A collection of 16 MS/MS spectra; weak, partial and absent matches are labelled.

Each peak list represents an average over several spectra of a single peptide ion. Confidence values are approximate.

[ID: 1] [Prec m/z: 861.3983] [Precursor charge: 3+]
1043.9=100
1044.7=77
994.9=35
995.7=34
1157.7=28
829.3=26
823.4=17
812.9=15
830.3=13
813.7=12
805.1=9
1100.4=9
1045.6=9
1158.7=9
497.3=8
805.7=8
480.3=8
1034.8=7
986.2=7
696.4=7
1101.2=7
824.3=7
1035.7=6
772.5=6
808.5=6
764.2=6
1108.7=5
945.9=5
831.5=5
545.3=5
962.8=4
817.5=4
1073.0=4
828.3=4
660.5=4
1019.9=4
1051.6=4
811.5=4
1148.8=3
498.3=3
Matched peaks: 545.3 = y5; 660.5 = y6; 994.9 = y17++; 1043.9 = y18++; 1100.4 = y19++; 805.1 = y21+++; 497.3 = b5; 812.9 = b14++; 945.9 = y17-H3PO4++; 764.2 = b14-H3PO4++; 498.3 = b5 iso1
Top candidate: GLVNIPC(+57.02)T(+79.97)DEEKSTQGLDGLAER, probability 40%; GLVNIPC(+57.02)TDEEKS(+79.97)TQGLDGLAER, probability 40%; GLVNIPC(+57.02)TDEEKST(+79.97)QGLDGLAER, probability 10%
Positional isomers that this scan does not fully resolve.
From protein: Fructose-bisphosphate aldolase (FBPA, Q7KQL9)

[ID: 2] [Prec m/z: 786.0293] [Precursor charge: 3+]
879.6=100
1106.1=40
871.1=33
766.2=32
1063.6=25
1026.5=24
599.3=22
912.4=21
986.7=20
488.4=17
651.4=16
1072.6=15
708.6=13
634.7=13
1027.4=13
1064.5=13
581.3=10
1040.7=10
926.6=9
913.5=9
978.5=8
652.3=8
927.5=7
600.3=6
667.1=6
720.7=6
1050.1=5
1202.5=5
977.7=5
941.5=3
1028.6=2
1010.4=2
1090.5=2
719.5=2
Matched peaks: 488.4 = y4; 651.4 = y5; 912.4 = y7; 1026.5 = y8; 634.7 = y10++; 708.6 = y11++; 879.6 = y14++; 986.7 = y16++; 599.3 = b6; 941.5 = b9; 1202.5 = b11; 581.3 = b6-H2O; 600.3 = b6 iso1; 652.3 = y5 iso1; 913.5 = y7 iso1; 1027.4 = y8 iso1
Top candidate: NVGNTINNNM(+15.99)NQNFNYNNIK, probability 90%
Backbone bonds with an ion: 9 of 19

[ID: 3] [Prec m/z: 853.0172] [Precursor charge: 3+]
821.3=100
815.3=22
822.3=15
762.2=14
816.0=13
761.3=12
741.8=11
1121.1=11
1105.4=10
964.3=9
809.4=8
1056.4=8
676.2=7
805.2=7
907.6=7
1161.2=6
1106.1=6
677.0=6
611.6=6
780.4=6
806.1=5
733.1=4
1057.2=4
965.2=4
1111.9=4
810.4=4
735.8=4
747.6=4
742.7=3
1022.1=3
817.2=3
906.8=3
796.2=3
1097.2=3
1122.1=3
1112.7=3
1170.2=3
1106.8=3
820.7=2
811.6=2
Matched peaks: 611.6 = y10++; 761.3 = y13++
Top candidate: GYES(+79.97)DNC(+57.02)MGLENNQDAQYLKK, probability 45%; GY(+79.97)ESDNC(+57.02)MGLENNQDAQYLKK, probability 15%; none of these, probability 40%
Positional isomers that this scan does not fully resolve.

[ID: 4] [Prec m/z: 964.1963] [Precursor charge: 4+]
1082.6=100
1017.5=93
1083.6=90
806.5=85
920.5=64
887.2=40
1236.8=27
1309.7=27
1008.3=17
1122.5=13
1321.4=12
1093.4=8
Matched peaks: 806.5 = y7; 1082.6 = y9; 1309.7 = y11; 1017.5 = b8; 887.2 = b21+++; 1236.8 = b30+++; 1321.4 = b21-H2O++
Top candidate: YTDEGKRS(+79.97)PQFFNPYDKDLYNLLYTNLDDTK, probability 45%; YT(+79.97)DEGKRSPQFFNPYDKDLYNLLYTNLDDTK, probability 5%; YTDEGKRSPQFFNPY(+79.97)DKDLYNLLYTNLDDTK, probability 5%; none of these, probability 45%
Positional isomers that this scan does not fully resolve.

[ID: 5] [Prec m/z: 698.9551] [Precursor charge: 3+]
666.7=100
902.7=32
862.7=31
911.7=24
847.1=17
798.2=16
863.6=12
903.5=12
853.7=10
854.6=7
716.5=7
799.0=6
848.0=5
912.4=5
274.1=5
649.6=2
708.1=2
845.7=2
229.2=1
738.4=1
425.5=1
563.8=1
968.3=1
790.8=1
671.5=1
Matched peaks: 708.1 = y12++; 847.1 = y14++; 911.7 = y15++; 274.1 = b2; 716.5 = y13-H3PO4++; 798.2 = y14-H3PO4++; 862.7 = y15-H3PO4++; 666.7 = p-H3PO4+++
Top candidate: C(+57.02)IEYNGS(+79.97)NDLC(+57.02)EVEKGK, probability 85%; none of these, probability 15%
Backbone bonds with an ion: 3 of 16

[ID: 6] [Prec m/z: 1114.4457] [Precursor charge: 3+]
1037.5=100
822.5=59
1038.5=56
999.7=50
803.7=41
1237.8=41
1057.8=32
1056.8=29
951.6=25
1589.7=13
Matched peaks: 822.5 = y6; 1037.5 = y9; 803.7 = y13++; 999.7 = y16++; 1237.8 = y20++; 1589.7 = b14; 1038.5 = y9 iso1
Top candidate: SQNNAS(+79.97)GENFSQMNFYNQYSGANFEQER, probability 20%; S(+79.97)QNNASGENFSQMNFYNQYSGANFEQER, probability 15%; SQNNASGENFS(+79.97)QMNFYNQYSGANFEQER, probability 15%; none of these, probability 50%
Positional isomers that this scan does not fully resolve.

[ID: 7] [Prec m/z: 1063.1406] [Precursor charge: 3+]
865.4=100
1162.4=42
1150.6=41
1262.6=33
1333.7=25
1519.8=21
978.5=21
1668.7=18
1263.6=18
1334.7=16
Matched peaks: 865.4 = y8; 978.5 = y9; 1262.6 = y12; 1333.7 = y13; 1519.8 = y14; 1668.7 = b14; 1162.4 = b20++; 1263.6 = y12 iso1; 1334.7 = y13 iso1
Top candidate: LLS(+79.97)SEKEDVC(+57.02)EQAVWALGNIAGDSAEC(+57.02)R, probability 30%; LLSS(+79.97)EKEDVC(+57.02)EQAVWALGNIAGDSAEC(+57.02)R, probability 30%; none of these, probability 40%
Positional isomers that this scan does not fully resolve.

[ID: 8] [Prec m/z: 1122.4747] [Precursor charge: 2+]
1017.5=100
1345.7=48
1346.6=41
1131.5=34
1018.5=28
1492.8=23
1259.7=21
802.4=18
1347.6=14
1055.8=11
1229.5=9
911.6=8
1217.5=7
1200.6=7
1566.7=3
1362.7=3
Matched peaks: 1345.7 = y11; 1492.8 = y12; 911.6 = y7-H2O; 802.4 = y13-H2O++; 1017.5 = b8-H3PO4; 1217.5 = b10-H3PO4; 1200.6 = a9; 1018.5 = b8-H3PO4 iso1; 1346.6 = y11 iso1
Top candidate: YYS(+79.97)EEFSEISSYQQYLK, probability 65%; YYSEEFSEIS(+79.97)SYQQYLK, probability 10%; YY(+79.97)SEEFSEISSYQQYLK, probability 5%; YYSEEFSEISS(+79.97)YQQYLK, probability 5%; none of these, probability 15%
Positional isomers that this scan does not fully resolve.

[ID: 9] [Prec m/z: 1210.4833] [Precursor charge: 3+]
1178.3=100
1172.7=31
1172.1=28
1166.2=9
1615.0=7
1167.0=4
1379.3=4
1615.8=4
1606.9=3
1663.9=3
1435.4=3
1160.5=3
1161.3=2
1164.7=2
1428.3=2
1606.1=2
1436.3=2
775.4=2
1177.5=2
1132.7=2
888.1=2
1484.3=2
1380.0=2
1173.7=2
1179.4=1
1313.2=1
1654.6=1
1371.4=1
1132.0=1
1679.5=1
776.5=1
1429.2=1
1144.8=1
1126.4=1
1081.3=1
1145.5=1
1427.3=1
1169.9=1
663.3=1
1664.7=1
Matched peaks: 1428.3 = b23++; 1606.1 = b26++; 1663.9 = b27++; 1435.4 = y24-H3PO4++; 1164.7 = b19-H3PO4++; 1379.3 = b23-H3PO4++; 1615.0 = b27-H3PO4++; 1178.3 = p-H3PO4+++
Top candidate: HSC(+57.02)YDINSHEKKEES(+79.97)EENEENADNNKDER, probability 80%; HSC(+57.02)YDINS(+79.97)HEKKEESEENEENADNNKDER, probability 10%
Positional isomers that this scan does not fully resolve.

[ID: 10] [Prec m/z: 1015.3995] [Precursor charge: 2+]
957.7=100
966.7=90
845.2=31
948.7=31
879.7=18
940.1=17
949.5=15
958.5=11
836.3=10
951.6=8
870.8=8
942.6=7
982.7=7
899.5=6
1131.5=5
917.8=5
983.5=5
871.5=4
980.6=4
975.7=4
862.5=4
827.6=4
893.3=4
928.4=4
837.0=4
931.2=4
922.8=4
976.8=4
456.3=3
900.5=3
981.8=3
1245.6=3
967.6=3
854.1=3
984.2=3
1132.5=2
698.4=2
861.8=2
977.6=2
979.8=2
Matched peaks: 456.3 = y4; 698.4 = y6; 899.5 = y8; 1245.6 = y11; 928.4 = y16++; 982.7 = y9-H2O; 836.3 = y15-H3PO4++; 879.7 = y16-H3PO4++; 966.7 = p-H3PO4++; 900.5 = y8 iso1
Top candidate: SSSNNT(+79.97)NNMTSNEIGDHK, probability 45%; SSS(+79.97)NNTNNMTSNEIGDHK, probability 40%
Positional isomers that this scan does not fully resolve.

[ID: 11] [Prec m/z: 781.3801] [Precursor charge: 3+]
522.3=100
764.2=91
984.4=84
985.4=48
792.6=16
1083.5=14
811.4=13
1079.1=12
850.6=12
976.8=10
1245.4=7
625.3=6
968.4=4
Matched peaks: 522.3 = y4; 984.4 = y9; 1083.5 = y10; 976.8 = y18-H2O++ or y18-NH3++; 985.4 = y9 iso1
Top candidate: GITTGNNNIFNLVSSSNSPYDK, probability 60%; none of these, probability 40%

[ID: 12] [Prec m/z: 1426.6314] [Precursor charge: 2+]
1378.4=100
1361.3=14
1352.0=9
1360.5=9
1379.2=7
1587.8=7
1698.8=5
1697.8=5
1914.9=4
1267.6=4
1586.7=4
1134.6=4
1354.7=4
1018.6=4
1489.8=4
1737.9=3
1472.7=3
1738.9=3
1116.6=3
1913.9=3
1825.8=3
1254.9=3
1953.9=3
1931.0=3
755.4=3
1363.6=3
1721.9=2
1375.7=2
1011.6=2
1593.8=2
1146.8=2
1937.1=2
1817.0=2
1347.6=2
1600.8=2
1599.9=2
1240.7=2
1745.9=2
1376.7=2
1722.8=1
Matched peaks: 1472.7 = y12; 1586.7 = y13; 1913.9 = y16; 1737.9 = b15; 755.4 = y6-NH3; 1354.7 = y11-NH3; 1697.8 = y14-NH3; 1825.8 = y15-NH3; 1363.6 = b12-NH3; 1698.8 = y14-NH3 iso1; 1738.9 = b15 iso1; 1914.9 = y16 iso1
Top candidate: TQQNPQQNAQQNTQQNTQQQS(+79.97)TTK, probability 20%; TQQNPQQNAQQNTQQNT(+79.97)QQQSTTK, probability 10%; TQQNPQQNAQQNTQQNTQQQST(+79.97)TK, probability 10%; TQQNPQQNAQQNTQQNTQQQSTT(+79.97)K, probability 10%; none of these, probability 50%
Positional isomers that this scan does not fully resolve.

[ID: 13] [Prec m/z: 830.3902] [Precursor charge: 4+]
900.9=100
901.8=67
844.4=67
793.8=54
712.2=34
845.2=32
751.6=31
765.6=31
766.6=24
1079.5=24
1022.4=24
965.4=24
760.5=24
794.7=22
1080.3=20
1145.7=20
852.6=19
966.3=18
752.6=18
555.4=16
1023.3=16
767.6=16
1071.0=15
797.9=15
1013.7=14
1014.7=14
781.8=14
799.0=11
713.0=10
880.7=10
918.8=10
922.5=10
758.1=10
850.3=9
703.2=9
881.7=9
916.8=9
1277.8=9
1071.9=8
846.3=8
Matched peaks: 555.4 = y5; 765.6 = y7; 880.7 = y8; 712.2 = y13++; 793.8 = y14++; 844.4 = y15++; 900.9 = y16++; 965.4 = y17++; 1022.4 = y18++; 1079.5 = y19++; 760.5 = b12++; 850.3 = b7-H2O or y22-H2O+++; 1277.8 = b21++ or y11-NH3
Top candidate: ELKSS(+79.97)QDYMNNELTYGAHNYDPIPVVLK, probability 40%; ELKS(+79.97)SQDYMNNELTYGAHNYDPIPVVLK, probability 40%; ELKSSQDY(+79.97)MNNELTYGAHNYDPIPVVLK, probability 10%
Positional isomers that this scan does not fully resolve.
From protein: Ornithine aminotransferase (OAT, Q6LFH8)

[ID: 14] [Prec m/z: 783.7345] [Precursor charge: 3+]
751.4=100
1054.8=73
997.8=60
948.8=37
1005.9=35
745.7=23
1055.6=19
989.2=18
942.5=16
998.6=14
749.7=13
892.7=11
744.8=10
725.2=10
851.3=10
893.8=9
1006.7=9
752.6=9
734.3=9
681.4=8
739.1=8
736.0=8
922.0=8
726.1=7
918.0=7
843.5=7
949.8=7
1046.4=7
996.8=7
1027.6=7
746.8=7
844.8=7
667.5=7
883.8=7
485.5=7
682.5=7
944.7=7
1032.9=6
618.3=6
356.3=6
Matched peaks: 485.5 = y4; 942.5 = y7; 892.7 = y14++; 997.8 = y16++; 1054.8 = y17++; 356.3 = b3; 681.4 = y6-H3PO4; 843.5 = y14-H3PO4++; 1005.9 = y17-H3PO4++; 948.8 = y15++ or y16-H3PO4++; 989.2 = b17-H3PO4++ or y16-NH3++; 751.4 = p-H3PO4+++
Top candidate: IKNPLSNSYNEFYIT(+79.97)PIKK, probability 85%; none of these, probability 15%
Backbone bonds with an ion: 5 of 18

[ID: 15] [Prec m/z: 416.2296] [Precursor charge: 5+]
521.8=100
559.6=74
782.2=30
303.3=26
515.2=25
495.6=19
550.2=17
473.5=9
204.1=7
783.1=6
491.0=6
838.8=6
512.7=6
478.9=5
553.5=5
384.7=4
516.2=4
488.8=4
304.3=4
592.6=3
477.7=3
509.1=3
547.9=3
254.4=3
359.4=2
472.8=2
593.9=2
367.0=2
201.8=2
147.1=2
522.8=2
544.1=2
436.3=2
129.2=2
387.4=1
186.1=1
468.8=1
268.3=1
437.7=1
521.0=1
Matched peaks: 204.1 = y2; 303.3 = y3; 201.8 = y4++; 547.9 = y10++; 436.3 = b4; 782.2 = b14++; 521.8 = b14+++; 559.6 = b15+++; 515.2 = y5 or y14+++
Top candidate: VAQHVPTLHPHSEELVVGK, probability 99%
Backbone bonds with an ion: 6 of 18

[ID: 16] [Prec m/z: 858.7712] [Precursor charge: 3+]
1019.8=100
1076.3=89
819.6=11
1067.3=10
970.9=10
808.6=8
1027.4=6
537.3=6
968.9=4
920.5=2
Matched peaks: 1019.8 = y18++; 1076.3 = y19++; 537.3 = b4; 970.9 = y18-H3PO4++; 1027.4 = y19-H3PO4++; 1067.3 = y19-H2O++; 808.6 = b7-H2O
Top candidate: YFILSDSLPLDSLLVEDTT(+79.97)PKK, probability 30%; YFILSDSLPLDS(+79.97)LLVEDTTPKK, probability 10%; YFILSDSLPLDSLLVEDT(+79.97)TPKK, probability 5%; none of these, probability 55%
Positional isomers that this scan does not fully resolve.

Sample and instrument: Sample species: Plasmodium falciparum. Dissociation method: CID. Fragment tolerance: 0.5 m/z.